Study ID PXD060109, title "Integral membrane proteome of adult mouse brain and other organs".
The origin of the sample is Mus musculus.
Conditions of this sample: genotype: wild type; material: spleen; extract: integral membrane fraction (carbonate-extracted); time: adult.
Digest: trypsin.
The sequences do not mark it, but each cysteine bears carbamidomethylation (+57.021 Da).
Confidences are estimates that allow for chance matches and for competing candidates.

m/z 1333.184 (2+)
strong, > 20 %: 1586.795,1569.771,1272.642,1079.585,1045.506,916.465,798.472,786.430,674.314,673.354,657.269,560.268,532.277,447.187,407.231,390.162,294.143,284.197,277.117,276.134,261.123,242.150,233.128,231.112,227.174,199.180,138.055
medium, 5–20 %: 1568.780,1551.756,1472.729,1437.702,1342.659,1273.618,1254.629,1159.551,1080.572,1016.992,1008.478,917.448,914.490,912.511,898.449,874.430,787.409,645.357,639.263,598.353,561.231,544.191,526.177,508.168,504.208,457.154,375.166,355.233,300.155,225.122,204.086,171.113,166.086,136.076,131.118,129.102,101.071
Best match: EEDTSLKLENLSLNPYEGLLLQF
Conf.: 90%
Other possibilities: nothing close
Monoisotopic mass: 2664.3534 Da
Matched intensity: 55%
Bonds covered: 10 of 22
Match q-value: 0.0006
Protein: Amino acid transporter heavy chain SLC3A2 (Slc3a2, P10852)
Protein positions: 500-522
Taxon: Mus musculus
Order not fixed by the main ion series: E1-L8, S12-L13, P15-G18
Peaks accounted for: [(276.134, "y(2)-H2O"), (447.187, "PYEG internal"), (277.117, "y(2)-NH3"), (1586.795, "b(14)"), (294.143, "y(2)"), (673.354, "PYEGLL internal"), (284.197, "GLL internal"), (1079.585, "y(9)"), (1272.642, "b(11)"), (1569.771, "b(14)-NH3"), (1045.506, "b(9)"), (916.465, "b(8)"), (407.231, "y(3)"), (657.269, "b(6)-H2O"), (1568.780, "b(14)-H2O"), (166.086, "y(1)"), (1472.729, "b(13)"), (1016.992, "b(18)++"), (544.191, "b(5)-H2O"), (355.233, "LLQ internal"), (1008.478, "b(18)-NH3++"), (898.449, "b(8)-H2O"), (504.208, "NPYE internal"), (101.071, "Q immonium"), (1159.551, "b(10)"), (136.076, "Y immonium"), (375.166, "NPY internal"), (1254.629, "b(11)-H2O"), (1342.659, "b(12)-NH3"), (300.155, "EGL internal"), (457.154, "b(4)-H2O")]